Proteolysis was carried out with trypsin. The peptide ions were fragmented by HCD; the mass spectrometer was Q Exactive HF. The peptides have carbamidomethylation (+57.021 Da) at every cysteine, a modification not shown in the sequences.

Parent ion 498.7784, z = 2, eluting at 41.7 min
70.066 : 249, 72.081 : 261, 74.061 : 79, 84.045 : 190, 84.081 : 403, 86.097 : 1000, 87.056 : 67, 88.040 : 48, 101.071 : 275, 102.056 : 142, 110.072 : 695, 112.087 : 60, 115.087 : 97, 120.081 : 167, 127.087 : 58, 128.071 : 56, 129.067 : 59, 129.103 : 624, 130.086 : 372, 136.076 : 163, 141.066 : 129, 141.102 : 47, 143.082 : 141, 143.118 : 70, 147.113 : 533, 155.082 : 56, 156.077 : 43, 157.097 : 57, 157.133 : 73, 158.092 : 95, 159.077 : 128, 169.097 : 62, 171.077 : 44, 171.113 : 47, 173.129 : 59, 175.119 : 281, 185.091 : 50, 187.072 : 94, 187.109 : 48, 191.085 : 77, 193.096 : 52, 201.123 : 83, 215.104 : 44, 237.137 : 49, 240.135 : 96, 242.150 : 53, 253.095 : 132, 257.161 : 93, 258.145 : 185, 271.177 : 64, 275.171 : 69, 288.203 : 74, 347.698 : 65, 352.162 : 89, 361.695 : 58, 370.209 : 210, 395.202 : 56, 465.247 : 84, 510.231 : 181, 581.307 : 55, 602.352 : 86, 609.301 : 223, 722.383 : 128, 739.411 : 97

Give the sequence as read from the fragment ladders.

Since the precursor at m/z 498.7784 has charge 2+, its neutral mass is 995.542 Da.

y series (read from the C-terminus; start 19.018, water plus a proton):
y1 147.113: +128.095 = K
y2 275.171: +128.058 = Q
y(n) 602.352: +327.181 = a gap that this step does not resolve
y(n) 739.411: +137.059 = H
Final y -> MH+: 257.14 = maybe E + K, or R + T; order not shown

b-ion ladder, read starting at the N-terminus, from a single proton (1.007):
b(n) 258.145: +257.138 = maybe E + K, or R + T; order not shown
b(n) 395.202: +137.057 = H
b(n) 510.231: +115.029 = D
b(n) 609.301: +99.070 = V
b(n) 722.383: +113.082 = L/I
Spacing between the final b ion and MH+ minus water: 256.16 = maybe K + Q; order not shown

Combined: [257.138 Da]HDVLQK. These steps give only the mass of each gap. Leu and Ile weigh the same, so both are written L.

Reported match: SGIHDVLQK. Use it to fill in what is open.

The gap of 257.138 is SGI, calculated 257.138.
Its calculated mass is 995.540 Da, and the precursor gives 995.542.

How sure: very strong, 99%
Annotated peaks:
72.08,V immonium
84.05,Q-NH3 immonium
84.08,K-NH3 immonium
86.10,L/I immonium
88.04,D immonium
101.07,Q immonium
110.07,H immonium
129.10,y1-H2O
130.09,y1-NH3
143.12,internal GI-CO
147.11,y1
171.11,internal GI
187.11,internal DV-CO
215.10,internal DV
240.14,b3-H2O
242.15,internal LQ
253.10,internal HD
257.16,y2-H2O
258.15,b3
275.17,y2
352.16,internal HDV
361.70,b7(2+)
370.21,y6(2+)
395.20,b4
465.25,internal IHDV
510.23,b5
581.31,a6
602.35,y5
609.30,b6
722.38,b7
739.41,y6